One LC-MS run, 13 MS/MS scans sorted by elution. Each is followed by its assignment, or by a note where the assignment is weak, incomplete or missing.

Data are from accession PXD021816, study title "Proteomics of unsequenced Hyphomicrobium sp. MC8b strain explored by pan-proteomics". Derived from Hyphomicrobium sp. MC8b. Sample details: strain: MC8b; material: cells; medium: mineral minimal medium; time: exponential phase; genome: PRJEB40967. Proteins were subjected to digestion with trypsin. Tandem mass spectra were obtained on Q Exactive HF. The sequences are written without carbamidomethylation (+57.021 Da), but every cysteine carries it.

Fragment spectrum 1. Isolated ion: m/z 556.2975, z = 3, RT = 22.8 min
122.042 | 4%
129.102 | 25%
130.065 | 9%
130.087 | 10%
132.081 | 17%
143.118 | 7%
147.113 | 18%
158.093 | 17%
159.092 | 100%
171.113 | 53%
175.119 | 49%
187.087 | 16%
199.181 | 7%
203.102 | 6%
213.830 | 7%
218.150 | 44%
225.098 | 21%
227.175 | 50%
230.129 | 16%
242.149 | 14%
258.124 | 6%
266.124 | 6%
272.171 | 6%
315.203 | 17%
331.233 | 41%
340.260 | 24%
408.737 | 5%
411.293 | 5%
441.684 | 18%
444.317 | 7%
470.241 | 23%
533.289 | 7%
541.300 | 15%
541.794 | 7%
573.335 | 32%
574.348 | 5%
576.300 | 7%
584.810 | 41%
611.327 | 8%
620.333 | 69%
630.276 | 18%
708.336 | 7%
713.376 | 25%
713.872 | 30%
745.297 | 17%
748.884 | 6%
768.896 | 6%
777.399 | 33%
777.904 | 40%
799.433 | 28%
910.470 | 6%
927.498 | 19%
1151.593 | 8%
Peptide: not identified

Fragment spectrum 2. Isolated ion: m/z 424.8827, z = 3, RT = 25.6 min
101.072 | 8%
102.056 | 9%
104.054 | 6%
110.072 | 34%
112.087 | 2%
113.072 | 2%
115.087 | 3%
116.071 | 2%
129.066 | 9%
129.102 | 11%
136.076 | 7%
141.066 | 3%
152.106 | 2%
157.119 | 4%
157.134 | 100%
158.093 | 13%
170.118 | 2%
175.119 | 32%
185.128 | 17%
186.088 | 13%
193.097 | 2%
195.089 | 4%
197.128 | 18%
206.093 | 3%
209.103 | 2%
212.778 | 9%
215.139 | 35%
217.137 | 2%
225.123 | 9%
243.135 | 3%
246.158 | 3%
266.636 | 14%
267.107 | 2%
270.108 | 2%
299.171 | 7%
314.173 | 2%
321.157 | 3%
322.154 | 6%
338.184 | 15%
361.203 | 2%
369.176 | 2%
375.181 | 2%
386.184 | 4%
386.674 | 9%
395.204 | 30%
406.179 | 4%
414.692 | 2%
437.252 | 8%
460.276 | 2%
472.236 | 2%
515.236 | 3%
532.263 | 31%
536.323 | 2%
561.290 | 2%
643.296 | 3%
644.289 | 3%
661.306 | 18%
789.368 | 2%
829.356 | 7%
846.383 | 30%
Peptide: ALELGQEHGYR
Est. probability: 0.99
Alternative assignments: none
Monoisotopic mass: 1271.6258 Da
Intensity explained: 80%
Peak annotations:
y1	175.119
y2	338.184
y3	395.204
y4	532.263
y4++	266.636
y5	661.306
y6	789.368
y7	846.383
b2	185.128
b3	314.173
y1-NH3	158.093
y2-NH3	321.157
y4-NH3	515.236
y5-H2O	643.296
y5-H2O++	322.154
y6-H2O++	386.184
y6-NH3++	386.674
y7-NH3	829.356
y7-H2O++	414.692
a2	157.134
GQ internal	186.088
HG internal	195.089
LE-CO internal	215.139
LE-H2O internal	225.123
LE internal	243.135
EH internal	267.107
LGQ internal	299.171
immonium Q	101.072
immonium E	102.056
immonium H	110.072
immonium R-NH3	112.087
immonium Y	136.076

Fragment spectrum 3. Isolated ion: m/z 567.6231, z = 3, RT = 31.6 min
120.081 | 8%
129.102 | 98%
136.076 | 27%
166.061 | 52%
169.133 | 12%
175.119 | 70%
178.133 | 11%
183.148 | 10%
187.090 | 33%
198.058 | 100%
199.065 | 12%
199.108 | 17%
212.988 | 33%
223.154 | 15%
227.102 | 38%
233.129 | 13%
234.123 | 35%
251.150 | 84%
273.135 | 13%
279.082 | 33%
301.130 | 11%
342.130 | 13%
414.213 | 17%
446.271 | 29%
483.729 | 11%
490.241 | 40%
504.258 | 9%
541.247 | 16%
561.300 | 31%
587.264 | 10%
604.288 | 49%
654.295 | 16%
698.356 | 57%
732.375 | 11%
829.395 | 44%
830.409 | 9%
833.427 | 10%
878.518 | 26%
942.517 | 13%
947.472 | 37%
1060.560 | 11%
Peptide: IHYPEINTKNPSMR selected as M+1
Est. probability: 0.99
Alternative assignments: none
Monoisotopic mass: 1698.8512 Da
Intensity explained: 32%
Peak annotations:
y1	175.119
y4	490.241
y5	604.288
y6	732.375
y7	833.427
y8	947.472
y9	1060.560
b2	251.150
b3	414.213
y5-NH3	587.264
a2	223.154
immonium Y	136.076

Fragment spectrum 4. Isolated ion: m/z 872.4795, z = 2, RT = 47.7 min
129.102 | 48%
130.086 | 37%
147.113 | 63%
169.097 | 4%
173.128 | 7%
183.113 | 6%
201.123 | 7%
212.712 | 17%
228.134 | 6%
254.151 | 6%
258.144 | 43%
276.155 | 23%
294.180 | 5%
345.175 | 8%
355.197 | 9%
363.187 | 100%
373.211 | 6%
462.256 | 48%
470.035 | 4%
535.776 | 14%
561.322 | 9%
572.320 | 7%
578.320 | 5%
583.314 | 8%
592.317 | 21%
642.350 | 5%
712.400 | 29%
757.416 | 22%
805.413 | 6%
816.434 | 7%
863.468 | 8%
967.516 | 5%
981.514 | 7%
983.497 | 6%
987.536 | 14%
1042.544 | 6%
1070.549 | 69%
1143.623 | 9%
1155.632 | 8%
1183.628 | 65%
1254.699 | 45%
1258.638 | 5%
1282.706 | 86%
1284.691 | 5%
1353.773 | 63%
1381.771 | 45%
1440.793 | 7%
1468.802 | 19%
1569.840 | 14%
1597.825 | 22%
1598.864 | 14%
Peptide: unknown

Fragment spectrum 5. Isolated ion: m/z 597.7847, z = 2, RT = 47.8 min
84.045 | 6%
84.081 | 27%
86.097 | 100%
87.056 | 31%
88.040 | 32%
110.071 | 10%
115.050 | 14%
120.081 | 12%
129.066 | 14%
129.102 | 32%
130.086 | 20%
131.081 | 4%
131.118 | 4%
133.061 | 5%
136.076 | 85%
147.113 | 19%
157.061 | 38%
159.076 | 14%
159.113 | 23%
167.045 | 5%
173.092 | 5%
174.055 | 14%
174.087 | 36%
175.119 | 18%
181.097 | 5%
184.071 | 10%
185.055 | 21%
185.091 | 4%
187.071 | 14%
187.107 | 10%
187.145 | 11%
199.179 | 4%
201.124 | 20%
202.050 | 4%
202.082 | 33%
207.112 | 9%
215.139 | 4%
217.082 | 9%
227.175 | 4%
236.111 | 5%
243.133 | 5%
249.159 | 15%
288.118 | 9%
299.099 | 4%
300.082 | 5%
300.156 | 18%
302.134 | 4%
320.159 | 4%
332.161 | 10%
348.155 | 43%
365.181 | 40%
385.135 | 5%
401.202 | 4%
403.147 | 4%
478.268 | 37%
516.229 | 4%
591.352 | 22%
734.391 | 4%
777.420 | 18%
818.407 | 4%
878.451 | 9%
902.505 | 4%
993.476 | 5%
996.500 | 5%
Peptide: NSDTGELLW[Dioxidation]K
Est. probability: 0.90
Alternative assignments: none
Monoisotopic mass: 1193.5564 Da
Intensity explained: 64%
Peak annotations:
y1	147.113
y2	365.181
y3	478.268
y4	591.352
y6	777.420
y7	878.451
y8	993.476
b2	202.082
y1-H2O	129.102
y1-NH3	130.086
y2-NH3	348.155
b2-H2O	184.071
b2-NH3	185.055
b3-H2O	299.099
b3-NH3	300.082
a1	87.056
a2	174.087
TG-CO internal	131.081
TG internal	159.076
GE internal	187.071
LL-CO internal	199.179
EL-CO internal	215.139
DT internal	217.082
LL internal	227.175
EL internal	243.133
TGE internal	288.118
GEL internal	300.156
LW[Dioxidation] internal	332.161
TGEL internal	401.202
DTGE internal	403.147
immonium E-H2O	84.045
immonium K-NH3	84.081
immonium L/I	86.097
immonium D	88.040

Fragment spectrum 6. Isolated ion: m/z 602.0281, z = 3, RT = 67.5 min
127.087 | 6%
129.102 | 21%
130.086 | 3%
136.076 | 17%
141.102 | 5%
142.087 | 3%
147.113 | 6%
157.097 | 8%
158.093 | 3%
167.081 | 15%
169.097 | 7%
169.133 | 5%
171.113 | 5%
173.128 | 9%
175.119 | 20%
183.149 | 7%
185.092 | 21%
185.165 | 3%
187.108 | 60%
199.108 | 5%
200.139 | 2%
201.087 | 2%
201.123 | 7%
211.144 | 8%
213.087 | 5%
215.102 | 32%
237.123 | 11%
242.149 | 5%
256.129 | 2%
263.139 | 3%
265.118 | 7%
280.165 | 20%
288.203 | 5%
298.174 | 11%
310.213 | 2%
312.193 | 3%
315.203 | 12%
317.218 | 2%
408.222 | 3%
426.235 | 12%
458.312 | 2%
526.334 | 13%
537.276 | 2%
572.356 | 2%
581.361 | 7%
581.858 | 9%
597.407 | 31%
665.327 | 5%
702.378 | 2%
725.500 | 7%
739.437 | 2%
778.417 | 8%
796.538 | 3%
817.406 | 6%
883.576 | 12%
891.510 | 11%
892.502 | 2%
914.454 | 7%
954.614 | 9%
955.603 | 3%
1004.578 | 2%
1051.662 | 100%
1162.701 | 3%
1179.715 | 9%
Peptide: DVIPSLQPASAKPLVLR
Est. probability: 0.99
Alternative assignments: none
Monoisotopic mass: 1803.0618 Da
Intensity explained: 73%
Peak annotations:
y1	175.119
y2	288.203
y5	597.407
y6	725.500
y7	796.538
y8	883.576
y9	954.614
y10	1051.662
y10++	526.334
y11	1179.715
b2	215.102
y1-NH3	158.093
y11-NH3	1162.701
y11-H2O++	581.361
a2	187.108
PA-CO internal	141.102
PS-CO internal	157.097
PS-H2O internal	167.081
PA internal	169.097
SL-CO internal	173.128
IP-CO internal	183.149
PS internal	185.092
AK internal	200.139
SL internal	201.123
IP internal	211.144
LQ internal	242.149
PAS internal	256.129
IPS-H2O internal	280.165
IPS internal	298.174
VIP internal	310.213
PSLQ internal	426.235
y11-H2O++ isotope	581.858

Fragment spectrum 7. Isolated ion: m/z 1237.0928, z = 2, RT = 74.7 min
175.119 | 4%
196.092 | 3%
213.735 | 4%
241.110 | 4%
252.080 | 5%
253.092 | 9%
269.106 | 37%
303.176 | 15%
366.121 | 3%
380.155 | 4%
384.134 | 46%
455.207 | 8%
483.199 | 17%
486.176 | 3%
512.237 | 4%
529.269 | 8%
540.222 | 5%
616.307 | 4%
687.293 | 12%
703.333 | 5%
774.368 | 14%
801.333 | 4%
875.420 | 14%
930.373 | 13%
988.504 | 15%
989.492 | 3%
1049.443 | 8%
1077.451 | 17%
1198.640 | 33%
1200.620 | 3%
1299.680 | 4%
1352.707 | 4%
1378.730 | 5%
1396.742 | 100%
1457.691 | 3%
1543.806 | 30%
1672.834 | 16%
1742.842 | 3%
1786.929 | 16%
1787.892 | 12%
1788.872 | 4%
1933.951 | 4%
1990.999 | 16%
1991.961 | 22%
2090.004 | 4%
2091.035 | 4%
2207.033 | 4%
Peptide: not identified

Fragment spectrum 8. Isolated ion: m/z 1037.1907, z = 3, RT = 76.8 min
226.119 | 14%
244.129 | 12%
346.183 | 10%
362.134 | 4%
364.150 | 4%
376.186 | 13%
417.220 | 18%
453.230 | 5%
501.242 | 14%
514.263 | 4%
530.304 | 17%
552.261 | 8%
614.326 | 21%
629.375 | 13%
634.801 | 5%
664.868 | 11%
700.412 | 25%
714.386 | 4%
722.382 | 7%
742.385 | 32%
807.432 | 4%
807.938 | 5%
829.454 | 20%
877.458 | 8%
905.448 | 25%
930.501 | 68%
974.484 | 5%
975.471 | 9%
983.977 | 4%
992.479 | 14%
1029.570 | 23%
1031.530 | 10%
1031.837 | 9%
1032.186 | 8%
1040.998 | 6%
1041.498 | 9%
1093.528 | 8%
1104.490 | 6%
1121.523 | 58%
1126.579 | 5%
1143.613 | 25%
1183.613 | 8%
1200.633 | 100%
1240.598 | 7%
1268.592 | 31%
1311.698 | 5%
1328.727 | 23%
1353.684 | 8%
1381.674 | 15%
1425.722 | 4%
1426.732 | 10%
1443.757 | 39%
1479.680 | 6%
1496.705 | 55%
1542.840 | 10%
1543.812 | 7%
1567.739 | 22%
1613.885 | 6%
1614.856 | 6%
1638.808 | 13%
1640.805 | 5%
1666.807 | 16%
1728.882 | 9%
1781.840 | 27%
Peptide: RSNE[Methyl]IQYSEFLDAVDKGNVSE[Methyl]AVIAGNR
Est. probability: 0.50
Alternative assignments: R[Methyl]SNEIQYSEFLDAVDKGNVSE[Methyl]AVIAGNR (prob. 0.40)
Peak annotations (first sequence):
y3	346.183
y4	417.220
y5	530.304
y6	629.375
y7	700.412
y9	930.501
y10	1029.570
y11	1143.613
y12	1200.633
y13	1328.727
y13++	664.868
y14	1443.757
y14++	722.382
y16++	807.432
y17	1728.882
b4	501.242
b5	614.326
b6	742.385
b7	905.448
b7++	453.230
b8	992.479
b9	1121.523
b10	1268.592
b10++	634.801
b11	1381.674
b12	1496.705
b13	1567.739
b14	1666.807
b15	1781.840
b17++	983.977
b18++	1040.998
y11-NH3	1126.579
y12-NH3	1183.613
y13-NH3	1311.698
y14-NH3	1426.732
b9-NH3	1104.490
b9-H2O++	552.261
b12-NH3	1479.680
a6	714.386
a7	877.458
a9	1093.528
a10	1240.598
a11	1353.684
a14	1638.808
DK internal	244.129
SEF internal	364.150
FLD internal	376.186
y16++ isotope	807.938
b18++ isotope	1041.498

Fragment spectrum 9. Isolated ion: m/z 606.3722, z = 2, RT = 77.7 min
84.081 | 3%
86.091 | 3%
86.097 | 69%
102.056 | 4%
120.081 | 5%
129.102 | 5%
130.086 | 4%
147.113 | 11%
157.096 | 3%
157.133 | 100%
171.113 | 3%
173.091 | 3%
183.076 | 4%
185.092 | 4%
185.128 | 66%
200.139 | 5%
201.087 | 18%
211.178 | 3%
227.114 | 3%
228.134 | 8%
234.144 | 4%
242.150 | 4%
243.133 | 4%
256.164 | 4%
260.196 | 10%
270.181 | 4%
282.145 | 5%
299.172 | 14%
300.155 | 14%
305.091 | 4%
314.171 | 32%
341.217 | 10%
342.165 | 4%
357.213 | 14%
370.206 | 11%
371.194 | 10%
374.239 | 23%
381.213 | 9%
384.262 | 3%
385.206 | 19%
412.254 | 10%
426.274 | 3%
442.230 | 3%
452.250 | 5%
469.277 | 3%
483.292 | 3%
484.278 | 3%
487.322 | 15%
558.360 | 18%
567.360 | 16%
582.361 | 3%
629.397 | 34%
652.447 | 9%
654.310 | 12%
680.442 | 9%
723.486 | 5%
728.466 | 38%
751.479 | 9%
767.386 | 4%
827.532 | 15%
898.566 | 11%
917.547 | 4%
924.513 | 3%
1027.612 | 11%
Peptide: unknown

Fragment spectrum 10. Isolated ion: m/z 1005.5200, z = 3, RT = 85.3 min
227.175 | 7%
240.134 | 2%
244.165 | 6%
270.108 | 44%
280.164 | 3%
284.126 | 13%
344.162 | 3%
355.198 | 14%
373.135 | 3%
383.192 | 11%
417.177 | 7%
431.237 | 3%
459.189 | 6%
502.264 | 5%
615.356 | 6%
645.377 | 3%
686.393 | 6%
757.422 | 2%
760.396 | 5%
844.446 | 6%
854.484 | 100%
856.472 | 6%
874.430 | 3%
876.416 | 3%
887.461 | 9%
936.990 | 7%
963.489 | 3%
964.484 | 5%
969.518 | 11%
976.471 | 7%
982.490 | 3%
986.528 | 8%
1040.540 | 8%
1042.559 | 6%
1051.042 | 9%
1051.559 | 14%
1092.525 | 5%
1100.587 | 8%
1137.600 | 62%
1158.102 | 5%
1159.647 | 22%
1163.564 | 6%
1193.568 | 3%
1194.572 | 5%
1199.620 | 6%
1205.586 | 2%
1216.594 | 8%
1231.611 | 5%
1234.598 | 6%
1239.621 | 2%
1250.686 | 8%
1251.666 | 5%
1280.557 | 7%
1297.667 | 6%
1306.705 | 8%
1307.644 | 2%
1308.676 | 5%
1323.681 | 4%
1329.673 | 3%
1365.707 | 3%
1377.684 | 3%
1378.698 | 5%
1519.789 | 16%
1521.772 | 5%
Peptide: ILEPVM[Oxidation]DVEVVSPGEFVGGIIGDINSRR selected as M+1
Est. probability: 0.90
Alternative assignments: none
Monoisotopic mass: 3012.5590 Da
Intensity explained: 15%
Peak annotations:
y5	645.377
y6	760.396
y17++	887.461
y18++	936.990
y19++	986.528
y20++	1051.042
y21++	1100.587
y22++	1158.102
y23++	1231.611
y25++	1329.673
b2	227.175
y20-NH3++	1042.559
y23-CH4SO++	1199.620
y25-CH4SO++	1297.667

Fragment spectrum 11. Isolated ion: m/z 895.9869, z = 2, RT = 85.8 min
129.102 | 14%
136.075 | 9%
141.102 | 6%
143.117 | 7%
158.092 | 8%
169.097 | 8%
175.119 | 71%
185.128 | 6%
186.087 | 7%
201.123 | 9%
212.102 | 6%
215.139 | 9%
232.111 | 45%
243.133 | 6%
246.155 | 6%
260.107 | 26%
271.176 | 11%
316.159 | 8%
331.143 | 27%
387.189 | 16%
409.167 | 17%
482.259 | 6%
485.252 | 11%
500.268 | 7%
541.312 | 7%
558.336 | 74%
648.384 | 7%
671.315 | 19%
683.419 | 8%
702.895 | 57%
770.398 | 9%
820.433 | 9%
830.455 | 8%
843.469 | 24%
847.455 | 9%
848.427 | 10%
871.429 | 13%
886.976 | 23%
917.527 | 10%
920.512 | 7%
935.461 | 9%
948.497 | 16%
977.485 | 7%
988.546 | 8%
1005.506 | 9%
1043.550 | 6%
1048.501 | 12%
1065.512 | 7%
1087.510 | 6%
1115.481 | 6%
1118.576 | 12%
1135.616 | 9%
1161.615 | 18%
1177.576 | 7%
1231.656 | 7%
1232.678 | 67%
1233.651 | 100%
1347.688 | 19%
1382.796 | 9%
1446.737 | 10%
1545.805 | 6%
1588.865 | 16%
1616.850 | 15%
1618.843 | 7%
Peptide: ASIDLLLAEGIDNVVAR with a sodium ion in place of a proton (+21.982 Da); the site is not settled
Est. probability: 0.90
Alternative assignments: none
Peak annotations:
y1	175.119
y2	246.155
y5	558.336
y8	843.469
y10	1065.512
y13++	702.895
b4	387.189
b5	500.268
b9	948.497
b10	1005.506
b12	1233.651
b13	1347.688
b14	1446.737
b15	1545.805
b16	1616.850
y1-NH3	158.092
y5-NH3	541.312
y9-NH3	977.485
y10-NH3	1048.501
b5-H2O	482.259
a9	920.512
a16	1588.865
prec-H2O++	886.976
LA internal	185.128
SI internal	201.123

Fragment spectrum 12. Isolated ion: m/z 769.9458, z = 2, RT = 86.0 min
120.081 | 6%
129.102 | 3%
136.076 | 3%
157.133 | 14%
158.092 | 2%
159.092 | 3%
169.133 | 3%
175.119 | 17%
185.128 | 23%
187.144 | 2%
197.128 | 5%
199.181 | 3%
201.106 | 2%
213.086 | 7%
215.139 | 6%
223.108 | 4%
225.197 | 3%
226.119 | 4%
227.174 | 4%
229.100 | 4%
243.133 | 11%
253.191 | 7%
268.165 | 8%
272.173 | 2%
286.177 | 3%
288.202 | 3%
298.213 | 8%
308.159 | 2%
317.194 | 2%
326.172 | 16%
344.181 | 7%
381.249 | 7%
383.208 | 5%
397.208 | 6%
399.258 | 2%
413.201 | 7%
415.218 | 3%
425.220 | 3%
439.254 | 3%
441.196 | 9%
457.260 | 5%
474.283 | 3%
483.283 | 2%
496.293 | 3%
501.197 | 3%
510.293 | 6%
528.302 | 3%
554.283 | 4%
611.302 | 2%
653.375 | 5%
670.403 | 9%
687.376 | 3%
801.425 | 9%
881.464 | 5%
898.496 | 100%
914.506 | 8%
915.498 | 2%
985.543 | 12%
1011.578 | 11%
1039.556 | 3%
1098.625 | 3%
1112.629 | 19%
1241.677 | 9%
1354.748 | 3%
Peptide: not identified

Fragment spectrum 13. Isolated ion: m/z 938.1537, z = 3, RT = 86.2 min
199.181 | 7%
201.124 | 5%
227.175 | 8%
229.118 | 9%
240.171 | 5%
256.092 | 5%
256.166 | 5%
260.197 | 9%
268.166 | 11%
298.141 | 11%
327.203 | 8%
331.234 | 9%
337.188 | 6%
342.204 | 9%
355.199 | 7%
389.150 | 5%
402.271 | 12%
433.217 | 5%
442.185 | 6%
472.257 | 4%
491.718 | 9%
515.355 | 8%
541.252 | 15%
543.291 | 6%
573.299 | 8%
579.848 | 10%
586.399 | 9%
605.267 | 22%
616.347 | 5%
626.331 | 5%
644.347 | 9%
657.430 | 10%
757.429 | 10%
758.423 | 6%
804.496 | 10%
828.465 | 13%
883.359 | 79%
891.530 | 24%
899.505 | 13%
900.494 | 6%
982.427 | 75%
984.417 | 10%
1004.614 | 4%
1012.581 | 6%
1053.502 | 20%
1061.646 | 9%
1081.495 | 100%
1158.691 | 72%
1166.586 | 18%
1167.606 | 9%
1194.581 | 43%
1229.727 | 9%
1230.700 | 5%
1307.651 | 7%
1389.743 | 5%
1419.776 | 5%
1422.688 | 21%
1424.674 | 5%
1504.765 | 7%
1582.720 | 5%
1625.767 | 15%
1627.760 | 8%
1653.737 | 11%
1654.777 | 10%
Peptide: RFEGDYDVVILDCAPGLSFAALAALK selected as M+1
Est. probability: 0.99
Alternative assignments: none
Monoisotopic mass: 2810.4313 Da
Intensity explained: 74%
Peak annotations:
y2	260.197
y3	331.234
y4	402.271
y5	515.355
y7	657.430
y8	804.496
y9	891.530
y10	1004.614
y12	1158.691
y12++	579.848
y13	1229.727
b3	433.217
b5	605.267
b7	883.359
b7++	442.185
b8	982.427
b8++	491.718
b9	1081.495
b9++	541.252
b10	1194.581
b12	1422.688
b13	1582.720
a9	1053.502
a10	1166.586
IL-CO internal	199.181
LS internal	201.124
IL internal	227.175
LD internal	229.118
AAL internal	256.166
PGL internal	268.166
AALA internal	327.203
ILD internal	342.204
PGLS internal	355.199
LDC internal	389.150